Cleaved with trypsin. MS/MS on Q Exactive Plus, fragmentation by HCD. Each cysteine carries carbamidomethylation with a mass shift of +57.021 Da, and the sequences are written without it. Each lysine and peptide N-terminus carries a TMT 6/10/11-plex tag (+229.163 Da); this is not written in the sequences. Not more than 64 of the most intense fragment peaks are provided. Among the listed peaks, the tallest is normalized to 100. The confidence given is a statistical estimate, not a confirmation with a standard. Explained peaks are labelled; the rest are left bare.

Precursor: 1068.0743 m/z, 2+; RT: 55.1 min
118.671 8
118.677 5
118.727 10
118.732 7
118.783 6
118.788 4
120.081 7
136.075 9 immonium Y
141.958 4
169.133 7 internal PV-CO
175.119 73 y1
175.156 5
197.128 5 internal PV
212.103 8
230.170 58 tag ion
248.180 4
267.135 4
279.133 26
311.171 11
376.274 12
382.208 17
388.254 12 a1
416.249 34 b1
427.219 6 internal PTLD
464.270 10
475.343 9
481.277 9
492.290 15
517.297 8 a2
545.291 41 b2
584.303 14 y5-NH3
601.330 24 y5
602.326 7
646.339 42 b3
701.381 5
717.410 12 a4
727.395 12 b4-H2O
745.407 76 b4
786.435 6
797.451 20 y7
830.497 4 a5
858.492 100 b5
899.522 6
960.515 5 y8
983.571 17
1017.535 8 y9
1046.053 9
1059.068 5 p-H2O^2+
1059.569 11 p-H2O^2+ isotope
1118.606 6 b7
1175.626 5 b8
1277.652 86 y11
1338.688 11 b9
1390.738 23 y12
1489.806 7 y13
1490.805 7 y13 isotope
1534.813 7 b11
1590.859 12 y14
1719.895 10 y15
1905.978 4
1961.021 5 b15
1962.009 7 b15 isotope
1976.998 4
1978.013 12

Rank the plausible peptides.
WETVLPYGYPVPTLDR
Probability correct: 99%

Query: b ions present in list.
b1, b2, b3, b4, b5, b7, b8, b9, b11 and b15.

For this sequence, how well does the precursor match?
By calculation the m/z is 1068.0724, which means an error of +1.8 ppm.

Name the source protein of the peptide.
Amine oxidase (E8L03_18275, A0ABX6NM95), residues 381 to 396 (shared; other genes: 1).